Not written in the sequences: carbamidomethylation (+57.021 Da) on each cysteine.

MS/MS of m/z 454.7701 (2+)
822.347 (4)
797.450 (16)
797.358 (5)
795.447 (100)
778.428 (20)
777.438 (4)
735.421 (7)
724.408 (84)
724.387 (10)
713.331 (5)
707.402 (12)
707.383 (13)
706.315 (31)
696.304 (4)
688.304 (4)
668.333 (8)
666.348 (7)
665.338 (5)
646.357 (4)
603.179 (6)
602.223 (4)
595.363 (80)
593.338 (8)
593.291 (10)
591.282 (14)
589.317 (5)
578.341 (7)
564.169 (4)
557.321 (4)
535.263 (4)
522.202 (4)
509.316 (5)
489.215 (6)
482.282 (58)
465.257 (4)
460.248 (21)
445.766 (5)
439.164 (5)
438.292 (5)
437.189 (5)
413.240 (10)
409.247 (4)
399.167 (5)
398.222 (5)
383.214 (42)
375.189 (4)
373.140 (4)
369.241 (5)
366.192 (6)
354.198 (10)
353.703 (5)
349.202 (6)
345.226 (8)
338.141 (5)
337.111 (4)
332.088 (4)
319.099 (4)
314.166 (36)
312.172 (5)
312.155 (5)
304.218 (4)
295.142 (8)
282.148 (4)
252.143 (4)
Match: IAELVAHR
Conf.: 0.99
Elemental formula: C40H69N13O11; Calculated monoisotopic mass: 907.5240 Da; Mass error: +1.9 ppm; Explained intensity: 62%; Bonds covered: 6 of 7; Species: Caulobacter vibrioides; Measured neutral mass: 907.526 Da; Cleavage: one end was not made by the enzyme; Stretches of unproven order: H7-R8
Matched peaks:
822.347 (4) [n/a]
797.450 (16) [n/a]
797.358 (5) [n/a]
795.447 (100) [y7]
778.428 (20) [y7-NH3]
777.438 (4) [y7-H2O]
735.421 (7) [n/a]
724.408 (84) [y6]
724.387 (10) [n/a]
713.331 (5) [n/a]
707.402 (12) [n/a]
707.383 (13) [y6-NH3]
706.315 (31) [n/a]
696.304 (4) [n/a]
688.304 (4) [n/a]
668.333 (8) [n/a]
666.348 (7) [n/a]
665.338 (5) [n/a]
646.357 (4) [n/a]
603.179 (6) [n/a]
602.223 (4) [n/a]
595.363 (80) [y5]
593.338 (8) [n/a]
593.291 (10) [n/a]
591.282 (14) [n/a]
589.317 (5) [n/a]
578.341 (7) [y5-NH3]
564.169 (4) [n/a]
557.321 (4) [n/a]
535.263 (4) [n/a]
522.202 (4) [n/a]
509.316 (5) [n/a]
489.215 (6) [n/a]
482.282 (58) [y4]
465.257 (4) [y4-NH3]
460.248 (21) [n/a]
445.766 (5) [prec-H2O^2]
439.164 (5) [n/a]
438.292 (5) [n/a]
437.189 (5) [n/a]
413.240 (10) [int. AELV]
409.247 (4) [b4-H2O]
399.167 (5) [n/a]
398.222 (5) [y7^2]
383.214 (42) [y3]
375.189 (4) [n/a]
373.140 (4) [n/a]
369.241 (5) [n/a]
366.192 (6) [y3-NH3]
354.198 (10) [y6-NH3^2]
353.703 (5) [y6-H2O^2]
349.202 (6) [n/a]
345.226 (8) [n/a]
338.141 (5) [n/a]
337.111 (4) [n/a]
332.088 (4) [n/a]
319.099 (4) [n/a]
314.166 (36) [b3]
312.172 (5) [y2]
312.155 (5) [n/a]
304.218 (4) [n/a]
295.142 (8) [n/a]
282.148 (4) [n/a]
252.143 (4) [n/a]

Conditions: Sample source (organism): Caulobacter vibrioides NA1000. Protease: trypsin. Which instrument? timsTOF Pro.